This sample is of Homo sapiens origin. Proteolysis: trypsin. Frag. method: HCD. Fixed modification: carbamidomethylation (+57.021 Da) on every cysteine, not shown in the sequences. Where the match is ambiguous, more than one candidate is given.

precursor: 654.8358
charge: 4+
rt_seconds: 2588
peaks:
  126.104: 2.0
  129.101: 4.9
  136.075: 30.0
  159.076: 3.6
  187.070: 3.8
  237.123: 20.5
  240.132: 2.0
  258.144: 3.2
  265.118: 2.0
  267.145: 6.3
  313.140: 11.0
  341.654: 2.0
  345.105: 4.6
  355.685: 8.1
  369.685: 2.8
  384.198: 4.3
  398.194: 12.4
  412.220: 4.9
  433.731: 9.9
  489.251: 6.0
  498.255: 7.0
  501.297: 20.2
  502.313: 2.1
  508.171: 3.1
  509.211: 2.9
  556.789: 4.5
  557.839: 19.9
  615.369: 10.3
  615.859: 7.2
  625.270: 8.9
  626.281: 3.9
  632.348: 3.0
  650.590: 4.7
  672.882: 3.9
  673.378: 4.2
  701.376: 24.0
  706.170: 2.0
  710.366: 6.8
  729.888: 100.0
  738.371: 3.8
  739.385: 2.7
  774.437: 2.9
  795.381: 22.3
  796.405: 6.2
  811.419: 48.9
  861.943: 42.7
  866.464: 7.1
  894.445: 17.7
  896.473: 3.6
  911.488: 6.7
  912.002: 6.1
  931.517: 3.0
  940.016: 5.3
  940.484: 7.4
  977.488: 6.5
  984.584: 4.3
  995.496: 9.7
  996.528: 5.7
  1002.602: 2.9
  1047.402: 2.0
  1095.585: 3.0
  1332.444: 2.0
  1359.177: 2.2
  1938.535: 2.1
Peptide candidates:
* TGRYM(ox)IGVTYGGDDIPLSPYRIR	fairly confident
Mods: oxidation on M5
Monoisotopic mass: 2615.3166 Da
Matched intensity: 71%
Bond coverage: 10 of 22
Protein match: Filamin-B (FLNB, O75369)
Position in protein: 1585-1607
Protein's organism: Homo sapiens
Order not shown by the fragments: T1-G2, R3-M5, G12-D14, P16-R23
What each peak is: imm Y 136.075, b2 159.076, int(TY-CO) 237.123, int(GVT-H2O) 240.132, int(GVT) 258.144, int(TY) 265.118, b5²⁺ 313.140, int(GGDD) 345.105, b6²⁺ 369.685, b7²⁺ 398.194, b9-H2O²⁺ 489.251, b9²⁺ 498.255, y8²⁺ 501.297, y9²⁺ 557.839, b5 625.270, y12²⁺ 701.376, y13²⁺ 729.888, b7 795.381, y14²⁺ 811.419, y15²⁺ 861.943, b8 894.445, b9-H2O 977.488, b9 995.496, y18²⁺ 996.528